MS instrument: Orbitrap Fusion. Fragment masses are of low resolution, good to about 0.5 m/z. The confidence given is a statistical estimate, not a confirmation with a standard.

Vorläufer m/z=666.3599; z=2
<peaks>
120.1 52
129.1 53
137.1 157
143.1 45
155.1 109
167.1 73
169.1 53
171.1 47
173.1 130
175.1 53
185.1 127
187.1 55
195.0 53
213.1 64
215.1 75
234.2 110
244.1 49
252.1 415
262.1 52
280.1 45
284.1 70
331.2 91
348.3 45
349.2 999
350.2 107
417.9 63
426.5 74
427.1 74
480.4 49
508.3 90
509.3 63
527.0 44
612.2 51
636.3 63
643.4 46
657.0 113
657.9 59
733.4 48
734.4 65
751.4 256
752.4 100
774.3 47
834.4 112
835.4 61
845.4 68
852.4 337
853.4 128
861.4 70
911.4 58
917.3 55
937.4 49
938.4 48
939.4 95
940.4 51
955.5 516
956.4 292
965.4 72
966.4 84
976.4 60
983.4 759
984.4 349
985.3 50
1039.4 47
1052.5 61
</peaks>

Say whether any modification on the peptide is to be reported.
Reportable modification: yes; a heavy SILAC label on R1 and a heavy SILAC label on K11.

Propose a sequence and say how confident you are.
R(+10.01)IVEQDTMPPK(+8.01)
Reliability: 0.99

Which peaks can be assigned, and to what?
137.1: y1-H2O
155.1: y1
234.2: y2-H2O
252.1: y2 or a2
262.1: b2-H2O
280.1: b2
331.2: y3-H2O
349.2: y3
350.2: y3 iso1
508.3: b4
636.3: b5
733.4: b6-H2O
734.4: b6-NH3
751.4: b6
752.4: b6 iso1
834.4: b7-H2O
852.4: b7
853.4: b7 iso1
955.5: a8
965.4: b8-H2O
966.4: b8-NH3
983.4: b8
984.4: b8 iso1
1052.5: y9

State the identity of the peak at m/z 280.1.
The ion at m/z 280.1 is b2, corresponding to the first 2 residues (RI), charge 1+.

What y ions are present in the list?
y1, y3 and y9.

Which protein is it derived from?
ATP-dependent RNA helicase DDX3X (DDX3X, O00571), residues 363 to 373; number of other genes with the same peptide: 1.

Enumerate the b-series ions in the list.
b2, b4, b5, b6, b7 and b8.